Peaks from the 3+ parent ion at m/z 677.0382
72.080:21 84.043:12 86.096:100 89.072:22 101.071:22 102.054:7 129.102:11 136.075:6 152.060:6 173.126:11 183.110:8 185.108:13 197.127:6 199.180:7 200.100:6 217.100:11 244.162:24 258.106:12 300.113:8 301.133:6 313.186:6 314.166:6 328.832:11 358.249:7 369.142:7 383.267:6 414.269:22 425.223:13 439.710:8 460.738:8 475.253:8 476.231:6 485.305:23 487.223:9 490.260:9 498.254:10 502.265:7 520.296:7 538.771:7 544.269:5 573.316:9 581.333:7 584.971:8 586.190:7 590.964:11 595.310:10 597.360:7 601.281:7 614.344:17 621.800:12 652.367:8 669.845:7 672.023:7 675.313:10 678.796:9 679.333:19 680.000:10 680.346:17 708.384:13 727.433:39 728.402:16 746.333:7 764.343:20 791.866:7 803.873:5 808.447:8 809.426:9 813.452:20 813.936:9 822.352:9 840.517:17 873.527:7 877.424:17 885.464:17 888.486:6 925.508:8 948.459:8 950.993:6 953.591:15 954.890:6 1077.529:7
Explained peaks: {"244.16": "y2", "414.27": "y4", "485.31": "y5", "614.34": "y6", "727.43": "y7", "840.52": "y8", "953.59": "y9", "300.11": "b3", "601.28": "b6", "764.34": "b7", "877.42": "b8", "948.46": "b9", "129.10": "y1-H2O", "369.14": "b4-H2O", "746.33": "b7-H2O", "258.11": "EAG internal", "313.19": "IAQ internal", "84.04": "Imm-E-H2O", "86.10": "Imm-L/I", "101.07": "Imm-Q", "102.05": "Imm-E", "136.08": "Imm-Y"}
Rank 1: DPSSTLYIAQLLLEAGLPK - 0.99
Chemical formula: C93H153N21O29
Calculated mass: 2028.1143 Da
Cleavages seen: 12 of 18
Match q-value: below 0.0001
Protein: methylmalonate-semialdehyde dehydrogenase (CoA acylating) (mmsA-I, Q88Q97)
Protein positions: 177-195
Species: Pseudomonas putida
Stretches of unproven order: D1-S3, S4-L6, G16-L17, P18-K19

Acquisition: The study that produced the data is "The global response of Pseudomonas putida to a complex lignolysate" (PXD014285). The sample derives from Pseudomonas putida KT2440. The sample: strain: KT2440; material: cell pellet; time: 10 hours. Peptides were generated by digestion with trypsin. The spectra were recorded on 6550 iFunnel Q-TOF LC/MS.